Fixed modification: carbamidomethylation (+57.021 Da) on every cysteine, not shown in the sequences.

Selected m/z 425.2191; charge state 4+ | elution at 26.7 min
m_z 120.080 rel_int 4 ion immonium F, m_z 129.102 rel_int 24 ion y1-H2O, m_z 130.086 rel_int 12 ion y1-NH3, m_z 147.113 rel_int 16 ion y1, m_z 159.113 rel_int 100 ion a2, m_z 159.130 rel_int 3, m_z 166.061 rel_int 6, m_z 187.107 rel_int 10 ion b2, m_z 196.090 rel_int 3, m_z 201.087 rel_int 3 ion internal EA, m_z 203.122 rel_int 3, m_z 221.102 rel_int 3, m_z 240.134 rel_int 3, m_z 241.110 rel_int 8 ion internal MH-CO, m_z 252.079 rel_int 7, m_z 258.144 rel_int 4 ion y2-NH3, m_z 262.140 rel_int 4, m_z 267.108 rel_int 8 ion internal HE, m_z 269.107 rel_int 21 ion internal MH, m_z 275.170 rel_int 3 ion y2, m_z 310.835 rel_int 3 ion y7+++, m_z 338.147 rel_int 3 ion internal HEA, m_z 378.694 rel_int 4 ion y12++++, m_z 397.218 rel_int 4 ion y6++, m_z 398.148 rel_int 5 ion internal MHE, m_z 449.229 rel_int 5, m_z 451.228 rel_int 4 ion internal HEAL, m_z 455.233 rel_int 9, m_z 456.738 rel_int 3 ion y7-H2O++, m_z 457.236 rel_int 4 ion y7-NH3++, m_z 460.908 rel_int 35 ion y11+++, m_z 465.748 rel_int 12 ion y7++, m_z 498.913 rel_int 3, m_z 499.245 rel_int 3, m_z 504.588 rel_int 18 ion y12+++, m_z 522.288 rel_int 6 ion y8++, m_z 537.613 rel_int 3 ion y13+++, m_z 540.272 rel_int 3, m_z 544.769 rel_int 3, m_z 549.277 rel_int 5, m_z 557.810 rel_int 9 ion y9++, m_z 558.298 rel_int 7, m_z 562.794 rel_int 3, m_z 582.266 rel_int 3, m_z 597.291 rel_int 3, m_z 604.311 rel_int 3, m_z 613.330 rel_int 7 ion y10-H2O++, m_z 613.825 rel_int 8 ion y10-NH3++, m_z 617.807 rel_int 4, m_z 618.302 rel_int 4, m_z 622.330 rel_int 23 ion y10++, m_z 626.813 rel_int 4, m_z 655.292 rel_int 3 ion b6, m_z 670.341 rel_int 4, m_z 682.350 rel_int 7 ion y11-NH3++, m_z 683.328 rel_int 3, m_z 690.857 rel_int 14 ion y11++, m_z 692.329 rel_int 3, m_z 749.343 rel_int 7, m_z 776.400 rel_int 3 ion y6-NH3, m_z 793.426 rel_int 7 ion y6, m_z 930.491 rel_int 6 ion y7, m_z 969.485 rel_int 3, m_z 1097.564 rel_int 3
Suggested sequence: SVMHEALHNRFTQK [99%]
Mods: none; Chemical formula: C73H116N24O21S; Calculated mass: 1696.8468 Da; Mass error: +0.3 ppm; Intensity explained: 77%; Bonds covered: 10 of 13; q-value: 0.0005; Protein: Immunoglobulin heavy constant gamma 3 (IGHG3, P01860); Protein positions: 356-369; Organism: Homo sapiens; Observed mass: 1696.847 Da

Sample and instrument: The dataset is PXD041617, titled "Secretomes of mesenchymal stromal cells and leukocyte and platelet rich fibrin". Sample origin: Homo sapiens. Conditions of this sample: material: L-PRF conditioned medium; extract: conditioned medium, 3 kDa ultrafiltration. Digestion: trypsin. The instrument in this experiment was LTQ Orbitrap Elite; ions were fragmented by HCD.